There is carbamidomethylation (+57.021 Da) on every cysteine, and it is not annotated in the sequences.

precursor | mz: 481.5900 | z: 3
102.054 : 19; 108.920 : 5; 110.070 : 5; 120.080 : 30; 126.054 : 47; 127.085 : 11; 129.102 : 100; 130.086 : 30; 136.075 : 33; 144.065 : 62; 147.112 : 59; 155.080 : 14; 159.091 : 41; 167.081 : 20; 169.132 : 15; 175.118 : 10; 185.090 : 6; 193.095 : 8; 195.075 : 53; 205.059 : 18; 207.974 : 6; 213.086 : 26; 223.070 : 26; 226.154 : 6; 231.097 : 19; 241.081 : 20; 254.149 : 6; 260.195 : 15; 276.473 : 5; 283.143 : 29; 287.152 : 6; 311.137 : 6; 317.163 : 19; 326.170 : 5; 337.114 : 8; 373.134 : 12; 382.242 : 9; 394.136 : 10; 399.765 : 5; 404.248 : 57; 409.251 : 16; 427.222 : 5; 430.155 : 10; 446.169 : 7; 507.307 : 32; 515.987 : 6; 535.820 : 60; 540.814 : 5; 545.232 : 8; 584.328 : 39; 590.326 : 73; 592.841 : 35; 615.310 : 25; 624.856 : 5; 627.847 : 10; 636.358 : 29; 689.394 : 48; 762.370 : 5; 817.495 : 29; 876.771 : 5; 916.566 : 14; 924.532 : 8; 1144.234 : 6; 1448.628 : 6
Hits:
1. (ac)-ESNGPVKVWGSIK [99%]
Molecular formula: C65H103N17O20
Calculated monoisotopic mass: 1441.7565 Da
Bonds covered: 11 of 12
Protein match: Superoxide dismutase [Cu-Zn] (SOD1, P00441)
Position in protein: 25-37
Measured neutral mass: 1441.748 Da
Residues the ladder does not order: G10-S11
Marked peaks: immonium E at 102.054 | int. GP-CO at 127.085 | y1-H2O at 129.102 | y1-NH3 at 130.086 | a1 at 144.065 | y1 at 147.112 | int. GP at 155.080 | immonium W at 159.091 | a2 at 231.097 | b2-H2O at 241.081 | int. GPV at 254.149 | y2 at 260.195 | y5-NH3^2 at 287.152 | b3 at 373.134 | int. GPVK at 382.242 | y4 at 404.248 | y7^2 at 409.251 | b8^2 at 427.222 | b4 at 430.155 | y9^2 at 507.307 | y10^2 at 535.820 | y11-NH3^2 at 584.328 | y5 at 590.326 | y11^2 at 592.841 | y12-NH3^2 at 627.847 | y12^2 at 636.358 | y6 at 689.394 | y7 at 817.495 | y8 at 916.566

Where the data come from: organism=Homo sapiens. Digest: trypsin. Frag. method: HCD.